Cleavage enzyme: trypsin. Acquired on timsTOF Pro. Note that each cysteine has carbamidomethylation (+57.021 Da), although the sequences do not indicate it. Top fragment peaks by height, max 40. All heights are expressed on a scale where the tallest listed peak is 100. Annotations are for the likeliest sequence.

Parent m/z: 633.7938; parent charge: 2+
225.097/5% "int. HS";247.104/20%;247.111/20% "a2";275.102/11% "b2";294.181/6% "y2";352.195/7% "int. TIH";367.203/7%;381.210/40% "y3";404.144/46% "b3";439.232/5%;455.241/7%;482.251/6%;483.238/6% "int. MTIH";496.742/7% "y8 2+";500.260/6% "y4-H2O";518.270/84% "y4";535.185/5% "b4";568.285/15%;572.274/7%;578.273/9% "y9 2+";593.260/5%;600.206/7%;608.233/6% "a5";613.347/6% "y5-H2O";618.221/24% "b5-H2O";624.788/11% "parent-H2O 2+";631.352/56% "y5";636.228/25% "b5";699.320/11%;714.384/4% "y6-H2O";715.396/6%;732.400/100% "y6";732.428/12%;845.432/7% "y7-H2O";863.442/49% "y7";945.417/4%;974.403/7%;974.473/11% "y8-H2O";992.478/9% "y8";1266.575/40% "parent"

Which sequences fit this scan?
(pyro)-QYEMTIHSFK
ID confidence: firm, 99%

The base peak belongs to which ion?
For m/z 732.400, the assignment is y6: the last 6 residues (TIHSFK), charge 1+.

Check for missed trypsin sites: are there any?
No, none.

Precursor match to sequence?
Expected m/z 633.7948; deviation -1.6 ppm.